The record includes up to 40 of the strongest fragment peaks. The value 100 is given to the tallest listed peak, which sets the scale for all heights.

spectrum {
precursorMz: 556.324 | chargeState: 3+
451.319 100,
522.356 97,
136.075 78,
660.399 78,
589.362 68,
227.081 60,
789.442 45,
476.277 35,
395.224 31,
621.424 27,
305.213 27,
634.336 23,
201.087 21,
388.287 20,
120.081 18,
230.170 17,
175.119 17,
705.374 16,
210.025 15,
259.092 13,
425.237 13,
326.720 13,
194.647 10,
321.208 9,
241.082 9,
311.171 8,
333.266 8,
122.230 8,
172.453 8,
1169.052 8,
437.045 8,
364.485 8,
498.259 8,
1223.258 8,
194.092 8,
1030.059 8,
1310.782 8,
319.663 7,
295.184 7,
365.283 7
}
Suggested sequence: (tmtpro)-GNLAEEGAVAK(tmtpro) 0.99
PTMs: a TMTpro tag on the N-terminus and a TMTpro tag on K11
Chemical formula: C60[13C]14H125N15[15N]4O23
Calculated monoisotopic mass: 1665.9547 Da
Precursor neutral mass: 1665.950 Da
Explained peaks: 451.319 y1+ | 522.356 y2+ | 660.399 b4+ | 589.362 b3+ | 789.442 b5+ | 476.277 b2+ | 621.424 y3+ | 305.213 whole tag | 201.087 internal-AE | 259.092 internal-EE | 241.082 internal-EE-H2O

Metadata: Digested with trypsin. The instrument used was Orbitrap Exploris 480. These are deconvoluted peaks, so an ion of higher charge, the precursor included, can appear at its 1+ m/z.